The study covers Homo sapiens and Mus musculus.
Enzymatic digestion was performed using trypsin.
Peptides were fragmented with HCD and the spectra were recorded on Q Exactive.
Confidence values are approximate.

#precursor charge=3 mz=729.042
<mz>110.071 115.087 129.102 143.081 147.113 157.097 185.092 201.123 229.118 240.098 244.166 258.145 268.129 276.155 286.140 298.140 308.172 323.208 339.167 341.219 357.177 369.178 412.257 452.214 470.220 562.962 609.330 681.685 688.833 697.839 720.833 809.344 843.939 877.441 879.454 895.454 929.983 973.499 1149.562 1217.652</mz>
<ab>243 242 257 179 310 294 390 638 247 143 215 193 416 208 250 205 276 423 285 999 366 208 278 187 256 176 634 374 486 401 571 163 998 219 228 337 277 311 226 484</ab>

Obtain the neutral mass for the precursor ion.
Result 2184.104 Da; calc: (m/z − 1.00728) × 3.

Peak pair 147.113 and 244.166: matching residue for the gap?
The match is proline (P): gap 97.053, residue mass 97.053.

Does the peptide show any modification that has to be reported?
No modification to report.

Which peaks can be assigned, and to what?
147.113 -> y1+ +K, 244.166 -> y2+ +P, 341.219 -> y3+ +P, 412.257 -> y4+ +A, 895.454 -> y9+, 1217.652 -> y12+ +PPK, 609.330 -> y12++, 843.939 -> y17++, 879.454 -> y18++ +A, 929.983 -> y19++ +T, 973.499 -> y20++ +S, 681.685 -> y21+++ +P, 143.081 -> b2+ +AA, 129.102 -> y1-H2O+, 323.208 -> y3-H2O+, 877.441 -> y9-H2O+, 115.087 -> a2+, 157.097 -> PS-CO internal, 185.092 -> PS internal, 268.129 -> PST-H2O internal, 286.140 -> PST internal, 298.140 -> PAE internal, 357.177 -> APST internal, 369.178 -> APAE internal

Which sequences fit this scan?
AAPSTAPAEATPPKPGEAEAPPK
Reliability: very strong